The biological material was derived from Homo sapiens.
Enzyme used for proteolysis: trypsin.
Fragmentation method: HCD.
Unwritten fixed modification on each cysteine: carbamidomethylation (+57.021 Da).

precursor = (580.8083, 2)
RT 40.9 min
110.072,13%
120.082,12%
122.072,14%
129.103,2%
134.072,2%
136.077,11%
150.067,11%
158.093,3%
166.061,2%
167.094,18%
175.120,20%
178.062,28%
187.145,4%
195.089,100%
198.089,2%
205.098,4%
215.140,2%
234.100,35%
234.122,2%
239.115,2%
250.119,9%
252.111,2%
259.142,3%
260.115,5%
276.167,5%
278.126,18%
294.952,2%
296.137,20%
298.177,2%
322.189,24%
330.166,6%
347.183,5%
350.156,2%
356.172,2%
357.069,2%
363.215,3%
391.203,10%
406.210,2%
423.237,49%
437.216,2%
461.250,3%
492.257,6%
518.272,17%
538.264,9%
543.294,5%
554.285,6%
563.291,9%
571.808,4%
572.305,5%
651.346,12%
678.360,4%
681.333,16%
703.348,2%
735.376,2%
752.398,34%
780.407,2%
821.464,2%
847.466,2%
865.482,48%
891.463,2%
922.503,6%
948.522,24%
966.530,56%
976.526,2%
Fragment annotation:
- H immonium, 110.07
- F immonium, 120.08
- y_1-NH3, 158.09
- a_2, 167.09
- y_1, 175.12
- int(TL-CO), 187.15
- b_2, 195.09
- int(TL), 215.14
- int(HT), 239.12
- y_2-NH3, 259.14
- y_2, 276.17
- b_3-H2O, 278.13
- b_3, 296.14
- int(TLN(deam)), 330.17
- y_3-NH3, 406.21
- y_3, 423.24
- b_5-H2O, 492.26
- y_4, 538.26
- y_9-H2O²⁺, 543.29
- p-H2O²⁺, 571.81
- p-H2O²⁺ iso1, 572.31
- y_5, 651.35
- y_6-NH3, 735.38
- y_6, 752.40
- y_7-H2O, 847.47
- y_7, 865.48
- y_8-H2O, 948.52
- y_8, 966.53
Sequence: GHTLTLN(deam)FTR, probability 99%
Mods: deamidation on N7; Elemental formula: C51H81N15O16; Calculated mass: 1159.5986 Da; Cleavages seen: 8 of 9; Source protein: Lysosome-associated membrane glycoprotein 1 (LAMP1, P11279); Species: Homo sapiens; Neutral mass: 1159.602 Da